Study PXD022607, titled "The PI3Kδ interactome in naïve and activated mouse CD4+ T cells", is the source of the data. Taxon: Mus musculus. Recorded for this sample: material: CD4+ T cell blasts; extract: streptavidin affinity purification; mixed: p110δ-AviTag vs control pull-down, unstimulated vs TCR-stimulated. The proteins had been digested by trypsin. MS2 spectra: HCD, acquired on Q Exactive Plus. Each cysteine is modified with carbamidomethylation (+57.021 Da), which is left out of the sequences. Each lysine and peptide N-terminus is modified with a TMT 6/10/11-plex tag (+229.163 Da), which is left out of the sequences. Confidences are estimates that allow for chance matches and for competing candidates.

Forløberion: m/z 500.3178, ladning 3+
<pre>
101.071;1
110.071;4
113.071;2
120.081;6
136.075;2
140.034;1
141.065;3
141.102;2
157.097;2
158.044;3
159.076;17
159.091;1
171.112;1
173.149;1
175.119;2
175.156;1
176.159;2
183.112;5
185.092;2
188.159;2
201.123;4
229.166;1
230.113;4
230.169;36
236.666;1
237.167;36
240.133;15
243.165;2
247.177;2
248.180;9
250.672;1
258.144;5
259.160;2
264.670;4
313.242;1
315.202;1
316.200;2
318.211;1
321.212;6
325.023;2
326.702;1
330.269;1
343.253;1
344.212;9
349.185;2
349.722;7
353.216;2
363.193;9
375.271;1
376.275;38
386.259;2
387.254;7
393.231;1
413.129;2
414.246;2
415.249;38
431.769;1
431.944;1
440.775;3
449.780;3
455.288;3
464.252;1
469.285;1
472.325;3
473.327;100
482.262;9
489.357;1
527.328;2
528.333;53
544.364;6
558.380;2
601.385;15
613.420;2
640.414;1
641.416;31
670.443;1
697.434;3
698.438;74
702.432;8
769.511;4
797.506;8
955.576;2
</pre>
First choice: NALLGVTGAPK, 90%
Modified residues: only the fixed ones
Formula: C62[13C]8H121N15[15N]2O18
Calculated monoisotopic mass: 1497.9285 Da
Precursor mass error: +2.1 ppm
Matched intensity: 80%
Backbone bonds with an ion: 10 of 10
Source protein: Deubiquitinating protein VCPIP1 (Vcpip1, Q8CDG3)
Position in protein: 100-110
Species: Mus musculus
Observed mass: 1497.932 Da
Order not shown by the fragments: none
Explained peaks: 376.275 (y1 +K) | 473.327 (y2 +P) | 237.167 (y2 2+) | 544.364 (y3 +A) | 601.385 (y4 +G) | 702.432 (y5 +T) | 344.212 (b1 +N) | 415.249 (b2 +A) | 528.333 (b3 +L) | 641.416 (b4 +L) | 698.438 (b5 +G) | 797.506 (b6 +V) | 955.576 (b8 +TG) | 387.254 (a2) | 613.420 (a4) | 670.443 (a5) | 769.511 (a6) | 141.065 (int TG-H2O) | 157.097 (int GV) | 159.076 (int TG) | 171.112 (int LG) | 183.112 (int VT-H2O) | 201.123 (int VT) | 230.113 (int TGA) | 240.133 (int GVT-H2O) | 258.144 (int GVT) | 230.169 (tag ion)